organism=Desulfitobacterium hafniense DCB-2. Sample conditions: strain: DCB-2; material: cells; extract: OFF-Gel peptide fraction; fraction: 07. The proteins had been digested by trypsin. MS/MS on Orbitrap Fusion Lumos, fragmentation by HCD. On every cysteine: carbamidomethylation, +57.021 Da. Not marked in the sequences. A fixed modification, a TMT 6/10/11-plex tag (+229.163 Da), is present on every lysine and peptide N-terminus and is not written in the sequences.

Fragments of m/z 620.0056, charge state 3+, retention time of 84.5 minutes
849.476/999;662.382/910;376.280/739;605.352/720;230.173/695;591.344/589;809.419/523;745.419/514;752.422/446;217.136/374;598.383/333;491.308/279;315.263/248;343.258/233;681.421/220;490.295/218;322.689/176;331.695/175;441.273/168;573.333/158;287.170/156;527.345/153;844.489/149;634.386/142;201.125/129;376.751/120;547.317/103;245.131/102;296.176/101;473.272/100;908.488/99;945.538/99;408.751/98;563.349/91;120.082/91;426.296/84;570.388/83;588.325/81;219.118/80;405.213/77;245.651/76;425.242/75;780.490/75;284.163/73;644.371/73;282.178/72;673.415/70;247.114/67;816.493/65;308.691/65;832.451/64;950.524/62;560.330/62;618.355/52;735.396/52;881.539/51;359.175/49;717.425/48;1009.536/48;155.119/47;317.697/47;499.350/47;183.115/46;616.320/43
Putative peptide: IM(+15.99)TAM(+15.99)VTPFNDK
ID confidence: 0.99
Next best: none found
Elemental formula: C76[13C]8H138N16[15N]2O24S2
Monoisotopic mass: 1856.9782 Da
Bond coverage: 11 of 11
Neutral mass: 1856.995 Da
Residues whose order the peaks leave open: none
Annotated peaks:
mz,ion
120.08,imm. F
183.12,int(VT-H2O)
201.13,int(VT)
217.14,int(PF-CO)
219.12,int(M(+15.99)V-CO)
230.17,tag ion
245.13,int(PF)
247.11,int(M(+15.99)V)
315.26,a1+
343.26,b1+
359.18,int(PFN)
376.28,y1+
425.24,y5++
426.30,b2-CH4SO+
490.30,b2+
491.31,y2+
527.35,b3-CH4SO+
563.35,a3+
573.33,b3-H2O+
588.33,y3-NH3+
591.34,b3+
598.38,b4-CH4SO+
605.35,y3+
634.39,a4+
644.37,b4-H2O+
662.38,b4+
735.40,y4-NH3+
745.42,b5-CH4SO+
752.42,y4+
809.42,b5+
832.45,y5-NH3+
844.49,b6-CH4SO+
849.48,y5+
908.49,b6+
945.54,b7-CH4SO+
950.52,y6+
1009.54,b7+